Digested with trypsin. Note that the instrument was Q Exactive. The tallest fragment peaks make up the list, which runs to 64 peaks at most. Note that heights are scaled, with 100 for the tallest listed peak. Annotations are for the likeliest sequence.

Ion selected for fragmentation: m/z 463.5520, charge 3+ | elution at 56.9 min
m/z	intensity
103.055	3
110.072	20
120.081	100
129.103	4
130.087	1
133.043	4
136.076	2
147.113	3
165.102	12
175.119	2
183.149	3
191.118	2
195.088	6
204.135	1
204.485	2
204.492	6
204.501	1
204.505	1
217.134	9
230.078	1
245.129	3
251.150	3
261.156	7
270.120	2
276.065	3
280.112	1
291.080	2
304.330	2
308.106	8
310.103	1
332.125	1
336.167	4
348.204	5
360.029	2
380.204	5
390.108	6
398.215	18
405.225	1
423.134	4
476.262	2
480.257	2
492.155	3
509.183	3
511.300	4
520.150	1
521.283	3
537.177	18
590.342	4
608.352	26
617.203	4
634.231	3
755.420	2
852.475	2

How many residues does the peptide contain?
It has 12 residues.

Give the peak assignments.
mz,ion
147.113,y1 +K
204.135,y2 +G
261.156,y3 +G
398.215,y4 +H
511.300,y5 +L
608.352,y6 +P
755.420,y7 +F
852.475,y8 +P
308.106,b2 +FC(cam)
423.134,b3 +D
537.177,b4 +N
634.231,b5 +P
129.103,y1-H2O
130.087,y1-NH3
380.204,y4-H2O
520.150,b4-NH3
617.203,b5-NH3
280.112,a2
509.183,a4
195.088,internal HG
217.134,internal PF-CO
230.078,internal DN
245.129,internal PF
251.150,internal LH
276.065,internal C(cam)D
348.204,internal PLH
390.108,internal C(cam)DN
405.225,internal PLHG
110.072,imm(H)
120.081,imm(F)
133.043,imm(C(cam))

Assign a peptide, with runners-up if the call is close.
FC(cam)DNPFPLHGGK 99%

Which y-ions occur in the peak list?
y1, y2, y3, y4, y5, y6, y7 and y8.

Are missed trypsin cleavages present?
Missed sites: 0.

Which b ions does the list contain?
b2, b3, b4 and b5.

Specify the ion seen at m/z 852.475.
The ion y8 accounts for m/z 852.475: the last 8 residues (PFPLHGGK), charge 1+.